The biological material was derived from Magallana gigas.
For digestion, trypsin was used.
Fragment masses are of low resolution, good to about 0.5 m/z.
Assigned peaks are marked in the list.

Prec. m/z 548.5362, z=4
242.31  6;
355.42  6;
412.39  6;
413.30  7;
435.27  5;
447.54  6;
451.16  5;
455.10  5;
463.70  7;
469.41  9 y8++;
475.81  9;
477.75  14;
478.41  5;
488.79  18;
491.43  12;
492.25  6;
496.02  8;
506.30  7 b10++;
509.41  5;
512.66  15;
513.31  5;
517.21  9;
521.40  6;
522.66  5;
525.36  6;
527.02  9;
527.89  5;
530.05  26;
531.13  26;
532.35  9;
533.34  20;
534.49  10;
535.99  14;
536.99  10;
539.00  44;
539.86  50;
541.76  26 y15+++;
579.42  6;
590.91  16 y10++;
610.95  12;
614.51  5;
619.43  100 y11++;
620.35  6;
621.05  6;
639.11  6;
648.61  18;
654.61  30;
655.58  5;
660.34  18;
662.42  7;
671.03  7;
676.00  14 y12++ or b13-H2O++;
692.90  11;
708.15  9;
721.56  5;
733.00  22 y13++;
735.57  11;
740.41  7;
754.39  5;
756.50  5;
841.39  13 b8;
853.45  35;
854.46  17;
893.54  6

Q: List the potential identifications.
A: IVEINGTNIGNENHQQVVGR
Confidence: confident

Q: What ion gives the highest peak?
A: Ion: y11++. m/z: 619.43. Corresponds to the last 11 residues (GNENHQQVVGR), charge 2+.

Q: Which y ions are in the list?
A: y8, y10, y11, y13 and y15.

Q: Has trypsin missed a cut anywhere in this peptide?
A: None were missed.

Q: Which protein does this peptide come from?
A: PDZ domain-containing protein (A0A8W8MQE5), residues 55 to 74; the same sequence is also encoded elsewhere (other genes: 1).